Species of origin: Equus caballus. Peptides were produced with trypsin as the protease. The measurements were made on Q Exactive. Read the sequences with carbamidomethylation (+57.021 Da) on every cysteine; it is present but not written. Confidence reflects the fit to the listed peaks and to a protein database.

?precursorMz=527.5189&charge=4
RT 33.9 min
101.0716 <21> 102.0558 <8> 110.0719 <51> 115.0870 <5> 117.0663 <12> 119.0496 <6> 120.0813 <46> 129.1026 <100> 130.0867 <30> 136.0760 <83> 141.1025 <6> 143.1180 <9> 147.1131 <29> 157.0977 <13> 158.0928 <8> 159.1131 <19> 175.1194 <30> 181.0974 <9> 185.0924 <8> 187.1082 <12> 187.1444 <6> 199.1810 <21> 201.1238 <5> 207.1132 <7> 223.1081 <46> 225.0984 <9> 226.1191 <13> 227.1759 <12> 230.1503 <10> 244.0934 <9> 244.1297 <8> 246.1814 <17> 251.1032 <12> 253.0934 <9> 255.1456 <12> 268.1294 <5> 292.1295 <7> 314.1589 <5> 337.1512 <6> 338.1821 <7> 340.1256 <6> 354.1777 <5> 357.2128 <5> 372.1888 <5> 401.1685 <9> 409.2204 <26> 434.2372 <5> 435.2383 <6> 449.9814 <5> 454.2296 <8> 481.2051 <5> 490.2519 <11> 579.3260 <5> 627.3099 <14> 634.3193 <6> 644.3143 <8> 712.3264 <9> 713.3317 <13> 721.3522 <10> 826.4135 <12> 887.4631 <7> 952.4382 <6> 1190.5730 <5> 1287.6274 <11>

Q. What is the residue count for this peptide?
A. 18 residues long.

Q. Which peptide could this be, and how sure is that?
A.
#1 VSYQDKVPSTDFLHN[Deamidated]EVK (prob. 90%)

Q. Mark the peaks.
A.
147.1131	y1
246.1814	y2
490.2519	y4
627.3099	y5
314.1589	y5²⁺
887.4631	y7
1190.5730	y10
1287.6274	y11
644.3143	y11²⁺
187.1082	b2
721.3522	b6
129.1026	y1-H2O
130.0867	y1-NH3
357.2128	y3-H2O
159.1131	a2
372.1888	internal-QDK
401.1685	internal-PSTD
481.2051	internal-HN[Deamidated]EV
101.0716	immonium Q
102.0558	immonium E
110.0719	immonium H
120.0813	immonium F
136.0760	immonium Y

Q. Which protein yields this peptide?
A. SMB domain-containing protein (F6VTD3), residues 291 to 308.

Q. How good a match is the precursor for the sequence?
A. Theory gives m/z 527.5140; the error is then +9.3 ppm.

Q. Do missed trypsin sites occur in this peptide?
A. The number of missed sites is 1: after K6.